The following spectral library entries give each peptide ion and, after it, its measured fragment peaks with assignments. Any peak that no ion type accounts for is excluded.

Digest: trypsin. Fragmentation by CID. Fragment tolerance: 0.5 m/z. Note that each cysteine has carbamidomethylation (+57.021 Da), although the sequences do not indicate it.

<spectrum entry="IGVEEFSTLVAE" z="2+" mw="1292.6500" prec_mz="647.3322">
<x>219.0 318.1 431.0 528.0 532.2 619.2 620.2 638.4 675.3 766.2 863.3 976.4 977.4 1075.4 1076.4 1146.5 1147.5</x>
<intensity>34 9 7 11 8 34 16 17 29 14 13 22 11 100 57 35 19</intensity>
<ann>"y2" "y3" "y4" "b5" "y5" "y6" "y6+i" "precursor-H2O^2" "b6" "y7" "b8" "b9" "b9+i" "b10" "b10+i" "b11" "b11+i"</ann>
</spectrum>
Estimated probability: 99%